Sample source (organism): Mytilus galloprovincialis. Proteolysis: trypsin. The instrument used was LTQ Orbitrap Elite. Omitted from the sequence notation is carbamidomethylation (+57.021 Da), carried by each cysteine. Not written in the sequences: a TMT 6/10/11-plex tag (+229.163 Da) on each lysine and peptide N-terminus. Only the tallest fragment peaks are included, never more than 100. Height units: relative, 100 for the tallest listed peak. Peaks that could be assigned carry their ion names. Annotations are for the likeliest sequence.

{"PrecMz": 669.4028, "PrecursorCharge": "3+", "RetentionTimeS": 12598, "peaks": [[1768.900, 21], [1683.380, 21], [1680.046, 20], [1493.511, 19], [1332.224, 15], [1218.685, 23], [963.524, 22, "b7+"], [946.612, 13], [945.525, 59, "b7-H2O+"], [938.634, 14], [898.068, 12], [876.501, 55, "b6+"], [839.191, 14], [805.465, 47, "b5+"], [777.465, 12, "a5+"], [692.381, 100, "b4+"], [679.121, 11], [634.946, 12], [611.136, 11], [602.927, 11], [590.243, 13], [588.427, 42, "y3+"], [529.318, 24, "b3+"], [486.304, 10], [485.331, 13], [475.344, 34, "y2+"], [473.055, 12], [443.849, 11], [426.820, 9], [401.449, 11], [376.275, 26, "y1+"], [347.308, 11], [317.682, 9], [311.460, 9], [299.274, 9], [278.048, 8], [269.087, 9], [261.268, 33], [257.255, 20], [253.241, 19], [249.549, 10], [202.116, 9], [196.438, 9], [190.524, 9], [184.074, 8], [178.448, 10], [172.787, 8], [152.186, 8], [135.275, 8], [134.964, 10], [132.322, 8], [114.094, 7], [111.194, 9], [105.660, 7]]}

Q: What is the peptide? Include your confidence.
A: GLEYLASVDQLLVK (high, 99%)

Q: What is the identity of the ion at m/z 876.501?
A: m/z 876.501: b6+, the first 6 residues (GLEYLA), charge 1+.

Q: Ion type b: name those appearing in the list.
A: b3, b4, b5, b6 and b7.

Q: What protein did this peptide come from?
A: Phospholipid scramblase (MGAL_10B076445, A0A8B6E707), residues 45 to 58.

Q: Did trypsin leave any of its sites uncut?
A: No.